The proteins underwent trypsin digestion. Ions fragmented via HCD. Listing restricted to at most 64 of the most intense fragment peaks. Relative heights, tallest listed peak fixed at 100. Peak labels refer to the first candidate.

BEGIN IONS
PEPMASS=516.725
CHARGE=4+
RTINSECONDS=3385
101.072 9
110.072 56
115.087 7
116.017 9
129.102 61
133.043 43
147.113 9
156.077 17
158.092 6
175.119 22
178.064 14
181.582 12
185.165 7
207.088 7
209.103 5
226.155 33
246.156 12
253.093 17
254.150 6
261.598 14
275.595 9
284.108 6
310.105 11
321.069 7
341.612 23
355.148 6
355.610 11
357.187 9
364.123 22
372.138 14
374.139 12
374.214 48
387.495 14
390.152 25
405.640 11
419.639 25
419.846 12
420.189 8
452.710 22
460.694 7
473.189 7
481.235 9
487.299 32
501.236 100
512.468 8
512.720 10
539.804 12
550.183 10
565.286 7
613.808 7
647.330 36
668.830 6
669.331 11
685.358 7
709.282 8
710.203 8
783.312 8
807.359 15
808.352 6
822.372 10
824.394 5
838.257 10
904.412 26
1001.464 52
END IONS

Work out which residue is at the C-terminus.
Arginine, symbol R.

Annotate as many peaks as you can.
501.236 y8++
110.072 immonium H
1001.464 y8
374.214 y3
133.043 immonium C(cam)
647.330 y5
226.155 internal PK
487.299 y4
904.412 y7
419.639 b6++
390.152 b3
175.119 y1
452.710 y7++
253.093 b2
807.359 y6
387.495 b9+++
372.138 b3-H2O
246.156 y2
419.846 b10+++
355.610 b5++
669.331 y11-NH3++
550.183 b4
512.720 p-NH3++++ M+1
275.595 b4++
101.072 immonium Q
357.187 y3-NH3
709.282 b11++
512.468 p-NH3++++
473.189 b11+++
565.286 y9++
613.808 y10++
321.069 internal C(cam)C(cam)
355.148 b8+++
158.092 y1-NH3

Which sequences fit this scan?
HN(deam)HC(cam)C(cam)QPKPPC(cam)C(cam)IQAR - very strong, 99%

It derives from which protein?
Sperm mitochondrial-associated cysteine-rich protein (SMCP, P49901), residues 55 to 70.

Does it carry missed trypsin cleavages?
No missed cleavages.